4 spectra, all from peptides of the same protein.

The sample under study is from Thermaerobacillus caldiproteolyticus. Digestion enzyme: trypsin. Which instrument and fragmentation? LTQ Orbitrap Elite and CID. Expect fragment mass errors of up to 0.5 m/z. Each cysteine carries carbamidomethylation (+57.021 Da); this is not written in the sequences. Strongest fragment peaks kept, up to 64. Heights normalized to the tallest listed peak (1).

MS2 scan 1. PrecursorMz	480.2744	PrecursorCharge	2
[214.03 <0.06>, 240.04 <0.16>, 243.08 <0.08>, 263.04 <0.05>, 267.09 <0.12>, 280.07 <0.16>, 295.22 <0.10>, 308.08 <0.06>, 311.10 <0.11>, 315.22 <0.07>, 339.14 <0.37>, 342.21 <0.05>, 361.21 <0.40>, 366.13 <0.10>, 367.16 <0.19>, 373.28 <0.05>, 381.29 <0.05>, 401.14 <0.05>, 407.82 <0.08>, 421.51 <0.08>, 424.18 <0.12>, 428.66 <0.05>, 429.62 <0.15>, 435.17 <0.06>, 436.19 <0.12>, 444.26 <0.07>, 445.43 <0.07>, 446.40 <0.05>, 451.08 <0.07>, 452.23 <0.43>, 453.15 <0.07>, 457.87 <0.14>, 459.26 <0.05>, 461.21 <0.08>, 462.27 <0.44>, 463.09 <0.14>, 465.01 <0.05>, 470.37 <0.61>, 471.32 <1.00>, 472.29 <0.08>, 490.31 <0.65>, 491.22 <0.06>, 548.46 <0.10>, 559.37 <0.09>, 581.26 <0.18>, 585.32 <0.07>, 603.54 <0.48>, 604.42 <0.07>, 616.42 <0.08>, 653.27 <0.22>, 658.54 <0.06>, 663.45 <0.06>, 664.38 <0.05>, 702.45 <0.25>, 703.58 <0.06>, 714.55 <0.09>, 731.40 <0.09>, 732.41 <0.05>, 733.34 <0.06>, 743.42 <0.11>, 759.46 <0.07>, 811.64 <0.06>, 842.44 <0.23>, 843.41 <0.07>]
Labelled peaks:
mz,ion
471.32,p-18^2
490.31,y4
470.37,b4
603.54,y5
452.23,b4-18
361.21,y3
339.14,b3-18
702.45,y6
581.26,b5-18
240.04,b2-18
604.42,y5 isotope
585.32,y5-18
491.22,y4 isotope
703.58,y6 isotope
Best match: EQVLETLK - almost certain

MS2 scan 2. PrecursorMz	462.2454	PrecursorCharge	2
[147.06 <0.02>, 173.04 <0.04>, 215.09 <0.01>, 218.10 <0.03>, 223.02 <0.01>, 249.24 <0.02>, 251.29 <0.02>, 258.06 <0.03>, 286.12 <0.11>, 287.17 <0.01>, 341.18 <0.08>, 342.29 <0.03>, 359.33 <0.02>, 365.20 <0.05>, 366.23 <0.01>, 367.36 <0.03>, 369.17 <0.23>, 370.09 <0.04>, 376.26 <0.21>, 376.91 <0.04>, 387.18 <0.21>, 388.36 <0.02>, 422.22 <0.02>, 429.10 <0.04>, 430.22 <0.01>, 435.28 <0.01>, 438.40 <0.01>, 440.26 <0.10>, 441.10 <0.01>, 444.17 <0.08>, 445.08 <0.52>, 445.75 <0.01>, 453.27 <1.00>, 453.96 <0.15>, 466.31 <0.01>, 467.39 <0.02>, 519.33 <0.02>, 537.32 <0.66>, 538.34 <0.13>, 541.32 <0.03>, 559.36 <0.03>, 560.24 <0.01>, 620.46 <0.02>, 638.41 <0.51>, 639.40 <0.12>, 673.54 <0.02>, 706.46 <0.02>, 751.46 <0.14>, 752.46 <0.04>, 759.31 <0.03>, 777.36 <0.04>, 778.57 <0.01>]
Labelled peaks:
mz,ion
453.27,p-18^2
537.32,y5
638.41,y6
369.17,b4-18
387.18,b4
376.26,y7^2
751.46,y7
538.34,y5 isotope
639.40,y6 isotope
286.12,b3
440.26,b5-18
365.20,y3
752.46,y7 isotope
777.36,b8
370.09,b4-18 isotope
173.04,b2
218.10,y2
559.36,b6
759.31,b8-18
541.32,b6-18
258.06,a3
388.36,b4 isotope
147.06,y1
706.46,b7
441.10,b5-18 isotope
560.24,b6 isotope
366.23,y3 isotope
Best match: GDLTATFAK - almost certain

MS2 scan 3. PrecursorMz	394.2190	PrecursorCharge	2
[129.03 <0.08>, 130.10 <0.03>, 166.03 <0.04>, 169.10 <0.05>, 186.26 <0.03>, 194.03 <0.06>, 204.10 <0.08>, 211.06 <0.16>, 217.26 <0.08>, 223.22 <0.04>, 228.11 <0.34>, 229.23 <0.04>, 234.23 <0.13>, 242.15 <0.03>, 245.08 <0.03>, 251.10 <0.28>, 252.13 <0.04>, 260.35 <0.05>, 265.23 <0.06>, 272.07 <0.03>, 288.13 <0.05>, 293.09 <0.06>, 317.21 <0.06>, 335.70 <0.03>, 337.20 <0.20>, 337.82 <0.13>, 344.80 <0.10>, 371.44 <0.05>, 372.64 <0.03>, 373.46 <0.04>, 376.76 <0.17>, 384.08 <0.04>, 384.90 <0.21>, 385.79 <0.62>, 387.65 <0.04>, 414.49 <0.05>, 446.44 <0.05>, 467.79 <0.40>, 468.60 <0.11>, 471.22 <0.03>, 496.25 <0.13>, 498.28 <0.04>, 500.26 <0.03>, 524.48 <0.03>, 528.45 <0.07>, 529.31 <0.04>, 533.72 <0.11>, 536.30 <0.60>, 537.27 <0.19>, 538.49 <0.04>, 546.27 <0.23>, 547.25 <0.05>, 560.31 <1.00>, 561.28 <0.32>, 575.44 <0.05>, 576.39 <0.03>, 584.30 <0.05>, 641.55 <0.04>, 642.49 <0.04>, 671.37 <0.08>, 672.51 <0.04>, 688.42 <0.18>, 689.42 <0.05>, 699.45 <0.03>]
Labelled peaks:
mz,ion
560.31,y5
228.11,b2
561.28,y5 isotope
688.42,y6
211.06,b2-17
344.80,y6^2
671.37,y6-17
204.10,y2
317.21,y3
689.42,y6 isotope
584.30,b5
672.51,y6-17 isotope
471.22,b4
Best match: VQNELGK - almost certain

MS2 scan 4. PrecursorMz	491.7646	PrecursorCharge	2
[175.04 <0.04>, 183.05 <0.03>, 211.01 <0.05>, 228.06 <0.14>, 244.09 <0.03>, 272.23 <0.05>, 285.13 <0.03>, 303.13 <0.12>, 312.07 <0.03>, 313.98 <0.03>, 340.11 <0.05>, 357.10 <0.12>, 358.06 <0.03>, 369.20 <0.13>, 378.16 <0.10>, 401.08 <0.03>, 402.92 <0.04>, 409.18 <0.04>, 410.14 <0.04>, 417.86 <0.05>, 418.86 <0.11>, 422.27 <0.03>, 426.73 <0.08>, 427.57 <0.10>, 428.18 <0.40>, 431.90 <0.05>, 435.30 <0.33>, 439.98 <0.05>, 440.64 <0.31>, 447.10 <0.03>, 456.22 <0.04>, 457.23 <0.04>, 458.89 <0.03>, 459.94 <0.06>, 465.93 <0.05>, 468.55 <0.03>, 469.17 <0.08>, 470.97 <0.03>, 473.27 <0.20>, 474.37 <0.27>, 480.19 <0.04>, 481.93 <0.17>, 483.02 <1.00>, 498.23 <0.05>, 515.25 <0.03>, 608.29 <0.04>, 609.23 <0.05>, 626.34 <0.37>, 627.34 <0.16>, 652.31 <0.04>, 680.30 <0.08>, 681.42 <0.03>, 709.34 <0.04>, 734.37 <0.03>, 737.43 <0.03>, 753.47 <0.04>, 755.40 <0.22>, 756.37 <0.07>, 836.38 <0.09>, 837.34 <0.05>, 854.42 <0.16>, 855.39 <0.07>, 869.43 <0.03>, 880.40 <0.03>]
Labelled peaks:
mz,ion
483.02,p-18^2
626.34,y4
435.30,y6^2
755.40,y5
627.34,y4 isotope
228.06,b2
369.20,y5-18^2
357.10,b3
303.13,y2
418.86,b6^2
378.16,y5^2
836.38,b6
680.30,b5
756.37,y5 isotope
211.01,b2-17
837.34,b6 isotope
340.11,b3-17
608.29,y4-18
652.31,a5
681.42,b5 isotope
515.25,a4
869.43,y6
737.43,y5-18
358.06,b3 isotope
422.27,y3-18
Best match: LNEWHRK - almost certain

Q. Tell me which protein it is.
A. Malate synthase G (glcB, A0A7V9Z887).

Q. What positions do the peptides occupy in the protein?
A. LNEWHRK (64-70), GDLTATFAK (297-305), VQNELGK (560-566), EQVLETLK (653-660).

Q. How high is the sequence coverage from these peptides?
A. 31 of 726 residues, which is 4%.